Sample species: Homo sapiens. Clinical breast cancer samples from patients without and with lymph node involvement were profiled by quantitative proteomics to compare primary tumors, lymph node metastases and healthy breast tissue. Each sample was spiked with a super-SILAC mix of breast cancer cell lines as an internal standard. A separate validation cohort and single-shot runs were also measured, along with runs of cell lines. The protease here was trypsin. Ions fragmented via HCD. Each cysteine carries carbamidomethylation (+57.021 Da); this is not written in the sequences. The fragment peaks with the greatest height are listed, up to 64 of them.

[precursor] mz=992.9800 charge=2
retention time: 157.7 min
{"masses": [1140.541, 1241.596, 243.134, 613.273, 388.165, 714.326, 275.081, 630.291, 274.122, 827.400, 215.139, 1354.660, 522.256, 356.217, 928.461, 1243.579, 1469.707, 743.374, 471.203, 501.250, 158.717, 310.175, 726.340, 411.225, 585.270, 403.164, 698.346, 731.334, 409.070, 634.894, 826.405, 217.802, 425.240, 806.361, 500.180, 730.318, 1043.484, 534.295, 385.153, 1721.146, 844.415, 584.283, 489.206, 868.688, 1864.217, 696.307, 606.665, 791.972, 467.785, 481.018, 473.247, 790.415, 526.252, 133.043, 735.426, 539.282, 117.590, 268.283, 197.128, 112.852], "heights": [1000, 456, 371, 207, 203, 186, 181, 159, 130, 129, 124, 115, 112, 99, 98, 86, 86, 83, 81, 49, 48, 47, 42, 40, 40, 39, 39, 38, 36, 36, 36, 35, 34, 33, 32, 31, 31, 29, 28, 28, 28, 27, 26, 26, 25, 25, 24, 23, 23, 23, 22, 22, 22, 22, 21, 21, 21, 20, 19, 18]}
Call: LEICNLTPDTLTSDTYK as its M+1 isotope, 90%
Mods: only the fixed ones | Monoisotopic mass: 1982.9507 Da | Backbone bonds with an ion: 13 of 16 | Source protein: Calpain-2 catalytic subunit (CAPN2, P17655) | Position in protein: 338-354 | Species: Homo sapiens | Residues the ladder does not order: L1-E2, C4-N5, Y16-K17
Peak identities:
* 133.043 = immonium C(cam)
* 215.139 = a2
* 243.134 = b2
* 274.122 = int(IC)
* 275.081 = int(CN)
* 310.175 = y2
* 356.217 = b3
* 385.153 = int(EIC-H2O)
* 388.165 = int(ICN)
* 403.164 = int(EIC)
* 411.225 = y3
* 501.250 = int(ICNL)
* 522.256 = y9++
* 526.252 = y4
* 613.273 = y5
* 630.291 = b5
* 696.307 = y6-H2O
* 714.326 = y6
* 726.340 = b6-NH3
* 743.374 = b6
* 806.361 = y14-NH3++
* 826.405 = b7-H2O
* 827.400 = y7
* 844.415 = b7
* 928.461 = y8
* 1043.484 = y9
* 1140.541 = y10
* 1241.596 = y11
* 1354.660 = y12